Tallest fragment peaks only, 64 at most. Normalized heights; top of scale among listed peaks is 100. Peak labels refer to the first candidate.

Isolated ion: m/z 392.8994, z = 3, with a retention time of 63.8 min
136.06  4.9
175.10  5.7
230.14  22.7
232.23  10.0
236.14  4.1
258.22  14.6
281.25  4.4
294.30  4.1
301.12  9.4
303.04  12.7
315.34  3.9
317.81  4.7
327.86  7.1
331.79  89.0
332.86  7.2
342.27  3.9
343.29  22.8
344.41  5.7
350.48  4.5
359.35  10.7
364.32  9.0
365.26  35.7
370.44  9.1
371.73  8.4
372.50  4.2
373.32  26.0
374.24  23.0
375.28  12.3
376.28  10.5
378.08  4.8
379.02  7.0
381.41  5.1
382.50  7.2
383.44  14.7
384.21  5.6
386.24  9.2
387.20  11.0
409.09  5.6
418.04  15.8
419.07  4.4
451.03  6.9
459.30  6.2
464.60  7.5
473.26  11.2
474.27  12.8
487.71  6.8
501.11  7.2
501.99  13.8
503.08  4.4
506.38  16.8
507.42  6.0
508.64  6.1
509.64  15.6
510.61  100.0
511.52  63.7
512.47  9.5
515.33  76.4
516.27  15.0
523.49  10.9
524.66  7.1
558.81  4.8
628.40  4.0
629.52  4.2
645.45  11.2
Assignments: imm Y (136.06), y1 (175.10), y2 (232.23), y4(2+) (258.22), a1 (315.34), b3(2+) (331.79), b1 (343.29), parent-H2O(3+) (387.20), y6(2+) or y3 (418.04), b5(2+) (473.26), b6(2+) (501.99), b2 (506.38), b2 isotope (507.42), y4 (515.33), y4 isotope (516.27), b3-NH3 (645.45)
First choice: [TMT6plex]-IYRPWGR - 0.99
Molecular formula: C53[13C]4H86N15[15N]O11
Monoisotopic mass: 1175.6767 Da
Share of listed intensity explained: 36%
Bonds covered: 5 of 6
Neutral mass: 1175.676 Da
Order not shown by the fragments: P4-W5

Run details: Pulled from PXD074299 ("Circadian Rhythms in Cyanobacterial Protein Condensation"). Organism(s): Synechococcus elongatus PCC 7942 = FACHB-805. Peptides were produced with trypsin as the protease. The instrument was Orbitrap Fusion Lumos, and the fragmentation method was CID. Low-resolution MS/MS; allow 0.5 m/z on fragment masses.